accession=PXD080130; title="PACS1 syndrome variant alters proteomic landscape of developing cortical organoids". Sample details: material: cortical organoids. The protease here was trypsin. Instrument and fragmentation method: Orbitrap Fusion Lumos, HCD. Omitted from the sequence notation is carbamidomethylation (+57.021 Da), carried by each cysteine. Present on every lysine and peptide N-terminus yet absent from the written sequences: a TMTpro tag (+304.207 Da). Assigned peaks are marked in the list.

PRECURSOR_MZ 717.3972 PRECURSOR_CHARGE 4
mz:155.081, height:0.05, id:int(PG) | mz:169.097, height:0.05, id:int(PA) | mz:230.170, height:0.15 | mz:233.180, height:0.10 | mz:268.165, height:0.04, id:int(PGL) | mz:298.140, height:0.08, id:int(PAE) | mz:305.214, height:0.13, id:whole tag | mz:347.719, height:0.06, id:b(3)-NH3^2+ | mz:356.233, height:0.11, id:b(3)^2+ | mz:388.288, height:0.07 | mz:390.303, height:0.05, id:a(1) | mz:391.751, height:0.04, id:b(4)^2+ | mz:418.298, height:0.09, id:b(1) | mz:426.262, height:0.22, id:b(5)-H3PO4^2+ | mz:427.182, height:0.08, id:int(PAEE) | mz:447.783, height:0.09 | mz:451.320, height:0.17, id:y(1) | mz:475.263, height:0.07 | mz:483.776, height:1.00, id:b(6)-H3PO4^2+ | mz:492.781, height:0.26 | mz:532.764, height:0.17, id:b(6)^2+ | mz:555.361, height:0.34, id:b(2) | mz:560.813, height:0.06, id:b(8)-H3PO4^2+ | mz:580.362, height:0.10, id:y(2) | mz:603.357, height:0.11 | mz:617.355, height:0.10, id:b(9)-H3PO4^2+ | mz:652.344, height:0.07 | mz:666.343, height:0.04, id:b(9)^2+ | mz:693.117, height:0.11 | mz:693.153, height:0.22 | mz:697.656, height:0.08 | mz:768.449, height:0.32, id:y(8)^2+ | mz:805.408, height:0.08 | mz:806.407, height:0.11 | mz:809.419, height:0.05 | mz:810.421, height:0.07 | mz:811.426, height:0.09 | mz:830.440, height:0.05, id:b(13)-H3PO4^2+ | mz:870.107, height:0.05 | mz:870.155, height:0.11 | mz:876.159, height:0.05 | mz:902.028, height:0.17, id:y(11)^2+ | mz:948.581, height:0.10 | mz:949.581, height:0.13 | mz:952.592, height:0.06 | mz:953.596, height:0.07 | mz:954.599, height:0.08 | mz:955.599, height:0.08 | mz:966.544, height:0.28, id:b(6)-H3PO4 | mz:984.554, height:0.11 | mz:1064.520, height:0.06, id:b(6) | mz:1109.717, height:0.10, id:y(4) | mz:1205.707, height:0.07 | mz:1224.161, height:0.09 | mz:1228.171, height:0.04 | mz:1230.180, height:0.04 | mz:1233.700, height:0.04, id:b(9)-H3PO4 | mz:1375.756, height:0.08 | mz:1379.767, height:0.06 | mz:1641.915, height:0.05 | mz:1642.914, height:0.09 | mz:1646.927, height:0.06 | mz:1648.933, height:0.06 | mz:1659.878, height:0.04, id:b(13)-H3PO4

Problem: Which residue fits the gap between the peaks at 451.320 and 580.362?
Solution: The gap is 129.042, which matches glutamate (E), residue mass 129.043.

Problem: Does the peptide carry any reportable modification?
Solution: Yes. Modification list: phosphorylation on S5.

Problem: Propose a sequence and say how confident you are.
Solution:
1. IHRAS[+79.9663]DPGLPAEEPKEK: 99%

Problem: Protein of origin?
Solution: Multifunctional protein CAD (CAD, P27708), residues 1855 to 1871.

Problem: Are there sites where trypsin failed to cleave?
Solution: No cut occurred after R3 and K15, so the count is 2.